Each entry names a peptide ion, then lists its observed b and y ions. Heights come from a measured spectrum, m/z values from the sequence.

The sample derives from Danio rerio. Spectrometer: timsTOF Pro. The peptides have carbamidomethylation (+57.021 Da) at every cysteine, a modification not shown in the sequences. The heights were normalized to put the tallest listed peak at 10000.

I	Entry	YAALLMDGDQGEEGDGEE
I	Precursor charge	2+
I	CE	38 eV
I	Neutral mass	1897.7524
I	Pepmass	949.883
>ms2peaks
235.108 : 3999 = b2;
277.103 : 2400 = y2;
306.145 : 3701 = b3;
334.124 : 5698 = y3;
419.229 : 5498 = b4;
449.151 : 2300 = y4;
506.173 : 10000 = y5;
532.313 : 7002 = b5;
635.216 : 5200 = y6;
663.353 : 6899 = b6;
764.258 : 5200 = y7;
778.380 : 5098 = b7;
821.280 : 2100 = y8;
835.402 : 1000 = b8;
949.338 : 3799 = y9;
950.429 : 2000 = b9;
1078.487 : 2000 = b10;
1121.386 : 2600 = y11;
1135.509 : 3301 = b11;
1236.413 : 1100 = y12;
1264.551 : 900 = b12;
1367.454 : 4099 = y13;
1393.594 : 1801 = b13;
1480.538 : 2000 = y14;
1565.642 : 2500 = b15

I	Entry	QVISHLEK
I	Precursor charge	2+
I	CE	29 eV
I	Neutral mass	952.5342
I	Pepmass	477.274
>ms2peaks
228.134 : 2321 = b2;
276.155 : 2194 = y2;
341.218 : 1984 = b3;
389.239 : 1898 = y3;
428.250 : 1182 = b4;
526.298 : 3545 = y4;
565.309 : 1519 = b5;
613.330 : 10000 = y5;
678.393 : 1857 = b6;
726.414 : 3545 = y6;
825.483 : 1941 = y7

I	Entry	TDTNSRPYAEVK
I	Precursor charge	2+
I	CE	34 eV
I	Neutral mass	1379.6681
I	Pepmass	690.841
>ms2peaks
246.181 : 5654 = y2;
318.130 : 7827 = b3;
375.224 : 9565 = y3;
446.261 : 5220 = y4;
519.205 : 9780 = b5;
675.306 : 9131 = b6;
706.377 : 10000 = y6;
949.510 : 6304 = y8;
1135.501 : 7393 = b10;
1164.601 : 2174 = y10

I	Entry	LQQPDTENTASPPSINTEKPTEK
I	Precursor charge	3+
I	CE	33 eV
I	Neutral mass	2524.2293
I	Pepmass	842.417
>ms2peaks
242.150 : 7588 = b2;
370.208 : 7153 = b3;
474.256 : 3706 = y4;
602.351 : 2413 = y5;
622.330 : 3018 = y11²⁺;
670.856 : 10000 = y12²⁺;
683.336 : 2844 = b6;
714.372 : 1638 = y13²⁺;
749.891 : 4568 = y14²⁺;
800.415 : 1897 = y15²⁺;
812.378 : 776 = b7;
832.441 : 1810 = y7;
921.958 : 5864 = y17²⁺;
926.421 : 1638 = b8;
946.484 : 2759 = y8;
972.481 : 862 = y18²⁺;
1027.469 : 4138 = b9;
1029.995 : 1810 = y19²⁺;
1078.521 : 8877 = y20²⁺;
1098.506 : 2069 = b10;
1142.551 : 3188 = y21²⁺;
1146.600 : 3879 = y10;
1185.538 : 1982 = b11;
1243.653 : 862 = y11;
1340.706 : 1121 = y12